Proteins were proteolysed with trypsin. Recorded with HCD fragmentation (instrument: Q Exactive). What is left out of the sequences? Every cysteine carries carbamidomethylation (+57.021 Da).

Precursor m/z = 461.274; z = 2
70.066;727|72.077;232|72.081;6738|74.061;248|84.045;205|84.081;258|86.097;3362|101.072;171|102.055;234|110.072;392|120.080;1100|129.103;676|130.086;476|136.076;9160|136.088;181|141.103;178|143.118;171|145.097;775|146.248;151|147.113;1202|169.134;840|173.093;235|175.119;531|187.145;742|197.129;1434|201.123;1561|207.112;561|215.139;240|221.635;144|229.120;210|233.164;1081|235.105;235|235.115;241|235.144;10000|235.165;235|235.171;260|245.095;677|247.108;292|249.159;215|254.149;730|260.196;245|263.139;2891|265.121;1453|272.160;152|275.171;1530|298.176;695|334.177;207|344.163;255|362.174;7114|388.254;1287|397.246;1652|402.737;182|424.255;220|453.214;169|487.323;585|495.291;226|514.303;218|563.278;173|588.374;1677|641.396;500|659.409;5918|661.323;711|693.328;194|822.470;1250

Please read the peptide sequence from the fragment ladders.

The precursor ion (m/z 461.274, charge 2+) has a neutral mass of 920.533 Da.

From a start of water plus a proton (19.018), the y ions read from the C-terminal end:
y1 147.113: +128.095 = K
y(n) 275.171: +128.058 = a mass that would fit Q, or A + G
y(n) 388.254: +113.083 = L/I
y(n) 487.323: +99.069 = V
y(n) 588.374: +101.051 = T
y(n) 659.409: +71.035 = A
y(n) 822.470: +163.061 = Y
From: last y ion; to: whole peptide (MH+); difference: 99.07 = V

Reading from the N-terminal end, the b series starts at a proton (1.007):
b2 263.139: +262.132 = a mass that would fit V + Y
b3 334.177: +71.038 = A

Partial sequence: VYATVL<gap 128.058>K. Each L may be isoleucine.

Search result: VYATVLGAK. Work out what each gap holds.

128.058 Da is GA, whose residues add up to 128.059.
Calculated mass 920.533 Da; observed 920.533 Da.

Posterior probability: 99%
Ion assignments: 72.081 = imm. V, 74.061 = imm. T, 84.081 = imm. K-NH3, 86.097 = imm. L/I, 129.103 = y1-H2O, 130.086 = y1-NH3, 136.076 = imm. Y, 145.097 = int(AT-CO), 147.113 = y1, 173.093 = int(AT), 201.123 = y2-NH3, 207.112 = int(YA-CO), 235.105 = int(YA), 235.144 = a2, 254.149 = int(ATV-H2O), 263.139 = b2, 272.160 = int(ATV), 275.171 = y3, 334.177 = b3, 388.254 = y4, 402.737 = y8-H2O²⁺, 487.323 = y5, 588.374 = y6, 641.396 = y7-H2O, 659.409 = y7, 822.470 = y8